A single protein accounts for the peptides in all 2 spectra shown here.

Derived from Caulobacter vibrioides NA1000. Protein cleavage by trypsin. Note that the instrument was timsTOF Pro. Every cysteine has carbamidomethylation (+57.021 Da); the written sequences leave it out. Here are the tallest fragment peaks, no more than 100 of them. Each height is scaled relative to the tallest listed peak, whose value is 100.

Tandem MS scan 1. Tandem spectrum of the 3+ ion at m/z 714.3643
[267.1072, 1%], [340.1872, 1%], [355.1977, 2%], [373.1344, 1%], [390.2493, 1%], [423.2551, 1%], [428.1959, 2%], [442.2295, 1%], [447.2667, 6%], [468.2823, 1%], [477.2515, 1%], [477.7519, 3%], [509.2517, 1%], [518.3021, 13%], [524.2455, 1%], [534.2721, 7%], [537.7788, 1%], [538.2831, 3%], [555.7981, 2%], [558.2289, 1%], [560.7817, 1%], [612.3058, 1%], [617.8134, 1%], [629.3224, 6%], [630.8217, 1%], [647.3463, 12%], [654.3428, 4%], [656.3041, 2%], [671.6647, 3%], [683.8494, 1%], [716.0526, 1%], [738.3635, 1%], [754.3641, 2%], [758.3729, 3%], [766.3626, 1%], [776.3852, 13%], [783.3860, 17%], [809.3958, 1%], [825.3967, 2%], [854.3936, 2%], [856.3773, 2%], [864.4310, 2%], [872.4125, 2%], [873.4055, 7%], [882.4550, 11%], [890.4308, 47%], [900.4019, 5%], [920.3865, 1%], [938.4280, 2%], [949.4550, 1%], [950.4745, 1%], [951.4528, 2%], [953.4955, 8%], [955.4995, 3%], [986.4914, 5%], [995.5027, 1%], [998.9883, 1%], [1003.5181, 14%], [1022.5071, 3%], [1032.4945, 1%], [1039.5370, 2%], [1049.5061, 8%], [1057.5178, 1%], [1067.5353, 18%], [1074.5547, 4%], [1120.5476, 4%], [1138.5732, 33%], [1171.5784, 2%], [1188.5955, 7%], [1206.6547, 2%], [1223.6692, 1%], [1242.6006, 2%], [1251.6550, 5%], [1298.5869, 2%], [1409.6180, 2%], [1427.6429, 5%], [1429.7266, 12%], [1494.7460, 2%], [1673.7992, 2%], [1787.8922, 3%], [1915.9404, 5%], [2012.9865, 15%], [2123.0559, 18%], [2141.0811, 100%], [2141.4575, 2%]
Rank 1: KPELGEEVANAINEEAGSKR (confidence 99%)
Peak annotations: 340.1872 = int PEL, 355.1977 = b3, 373.1344 = int NEE, 390.2493 = y3, 447.2667 = y4, 468.2823 = b4, 477.2515 = b9++, 518.3021 = y5, 534.2721 = b10++, 537.7788 = y10++, 560.7817 = b11-H2O++, 617.8134 = b12-NH3++, 647.3463 = y6, 654.3428 = b6, 671.6647 = y19+++, 758.3729 = y7-H2O, 766.3626 = b7-NH3, 776.3852 = y7, 783.3860 = b7, 872.4125 = y8-H2O, 873.4055 = y8-NH3, 882.4550 = b8, 890.4308 = y8, 949.4550 = y18-H2O++, 953.4955 = b9, 986.4914 = y9-NH3, 1003.5181 = y9, 1039.5370 = a10, 1057.5178 = y10-NH3, 1067.5353 = b10, 1074.5547 = y10, 1138.5732 = b11, 1171.5784 = y11-NH3, 1188.5955 = y11, 1223.6692 = a12, 1242.6006 = y12-NH3, 1251.6550 = b12, 1494.7460 = b14, 1673.7992 = y16, 1915.9404 = y18, 2012.9865 = y19, 2141.0811 = precursor

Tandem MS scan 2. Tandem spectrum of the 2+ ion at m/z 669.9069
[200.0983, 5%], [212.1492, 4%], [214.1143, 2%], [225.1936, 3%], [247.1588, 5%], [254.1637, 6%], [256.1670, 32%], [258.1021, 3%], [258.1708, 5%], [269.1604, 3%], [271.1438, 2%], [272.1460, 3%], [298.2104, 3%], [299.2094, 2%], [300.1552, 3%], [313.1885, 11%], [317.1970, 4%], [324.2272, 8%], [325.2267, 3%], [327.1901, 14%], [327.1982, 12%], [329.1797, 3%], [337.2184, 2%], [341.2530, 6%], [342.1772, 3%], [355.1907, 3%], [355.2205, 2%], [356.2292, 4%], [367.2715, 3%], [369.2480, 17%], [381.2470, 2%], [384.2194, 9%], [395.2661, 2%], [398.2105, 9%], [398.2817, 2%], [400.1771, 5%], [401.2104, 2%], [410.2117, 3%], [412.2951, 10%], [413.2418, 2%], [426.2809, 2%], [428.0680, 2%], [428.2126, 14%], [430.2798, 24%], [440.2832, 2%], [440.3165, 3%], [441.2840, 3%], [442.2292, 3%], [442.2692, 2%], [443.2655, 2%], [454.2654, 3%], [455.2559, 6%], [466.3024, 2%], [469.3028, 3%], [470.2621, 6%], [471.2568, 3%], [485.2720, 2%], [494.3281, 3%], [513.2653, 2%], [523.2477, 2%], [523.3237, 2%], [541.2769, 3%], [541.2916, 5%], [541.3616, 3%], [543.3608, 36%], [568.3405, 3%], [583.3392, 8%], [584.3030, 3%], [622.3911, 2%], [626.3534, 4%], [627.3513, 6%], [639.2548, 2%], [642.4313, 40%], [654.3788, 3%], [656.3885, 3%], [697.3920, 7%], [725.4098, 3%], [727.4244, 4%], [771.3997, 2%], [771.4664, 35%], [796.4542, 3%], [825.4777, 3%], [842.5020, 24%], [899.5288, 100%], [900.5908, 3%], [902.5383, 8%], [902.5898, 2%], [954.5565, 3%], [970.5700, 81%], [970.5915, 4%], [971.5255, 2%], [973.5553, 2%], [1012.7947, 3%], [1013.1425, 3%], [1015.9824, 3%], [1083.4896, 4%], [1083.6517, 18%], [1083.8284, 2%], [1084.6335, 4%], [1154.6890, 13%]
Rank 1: ALALAGAEVIIAAR (confidence 99%)
Peak annotations: 256.1670 = b3, 298.2104 = int LAL, 300.1552 = int AEV, 313.1885 = int ALAG, 317.1970 = y3, 341.2530 = a4, 369.2480 = b4, 413.2418 = y8-NH3++, 430.2798 = y4, 440.2832 = b5, 543.3608 = y5, 568.3405 = b7, 642.4313 = y6, 697.3920 = b8, 771.4664 = y7, 796.4542 = b9, 825.4777 = y8-NH3, 842.5020 = y8, 899.5288 = y9, 970.5700 = y10, 1083.6517 = y11, 1154.6890 = y12

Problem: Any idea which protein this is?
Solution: Probable oxidoreductase (CCNA_00403, A0A0H3C6R5).

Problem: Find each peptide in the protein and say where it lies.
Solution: ALALAGAEVIIAAR (45-58), KPELGEEVANAINEEAGSKR (59-78).

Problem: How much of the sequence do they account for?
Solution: The peptides include 34 of the 323 residues of the protein (11%).